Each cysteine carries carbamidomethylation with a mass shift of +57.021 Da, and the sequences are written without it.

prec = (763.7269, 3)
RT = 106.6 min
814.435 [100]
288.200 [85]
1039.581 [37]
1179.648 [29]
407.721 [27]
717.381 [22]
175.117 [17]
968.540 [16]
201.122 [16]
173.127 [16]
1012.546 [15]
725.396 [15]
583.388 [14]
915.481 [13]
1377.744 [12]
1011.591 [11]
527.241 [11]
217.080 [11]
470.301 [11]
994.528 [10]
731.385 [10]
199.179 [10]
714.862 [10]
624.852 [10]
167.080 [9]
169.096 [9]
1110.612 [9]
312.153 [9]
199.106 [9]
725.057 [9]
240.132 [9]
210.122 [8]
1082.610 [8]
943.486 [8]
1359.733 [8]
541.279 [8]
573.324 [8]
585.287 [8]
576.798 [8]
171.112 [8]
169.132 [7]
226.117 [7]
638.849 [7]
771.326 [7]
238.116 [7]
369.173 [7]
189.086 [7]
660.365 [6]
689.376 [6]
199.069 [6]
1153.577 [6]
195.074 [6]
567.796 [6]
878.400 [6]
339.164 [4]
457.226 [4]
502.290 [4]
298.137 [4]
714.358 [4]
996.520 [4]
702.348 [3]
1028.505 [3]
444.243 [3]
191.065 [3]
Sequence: TVIRLPSGSGAAS(+79.97)PTPGSAVDIR
ID confidence: confident, 99%
PTMs: phosphorylation on S13 | Chemical formula: C94H162N29O35P | Share of listed intensity explained: 66% | Cleavages seen: 14 of 22 | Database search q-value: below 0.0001 | Species: Macaca mulatta | Measured neutral mass: 2288.159 Da | Order taken from the database: T1-V2, I3-R4, P6-G10, S13-P14, V20-D21
Annotation: internal-AV = 171.112, a2 = 173.127, y1 = 175.117, internal-PT = 199.106, b2 = 201.122, y2 = 288.200, y8^2 = 407.721, b4 = 470.301, y4 = 502.290, internal-PGSAVD = 527.241, y11-H3PO4^2 = 541.279, y5 = 573.324, y12-H3PO4^2 = 576.798, b5 = 583.388, b14-H3PO4^2 = 638.849, y6 = 660.365, b15-H3PO4^2 = 689.376, y7 = 717.381, y8 = 814.435, y9 = 915.481, b10 = 968.540, y10-H2O = 994.528, a11 = 1011.591, b11 = 1039.581, b12 = 1110.612, b13-H3PO4 = 1179.648, b15-H3PO4 = 1377.744

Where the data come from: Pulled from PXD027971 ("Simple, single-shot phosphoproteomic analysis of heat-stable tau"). The study covers Macaca mulatta and Rattus norvegicus. Recorded for this sample: material: dorsolateral prefrontal cortex; time: 25.3 years of age; age group: aged; extract: heat-stable fraction, TiO2 phosphopeptide enrichment. The proteins had been digested by trypsin. MS/MS acquired on Q Exactive.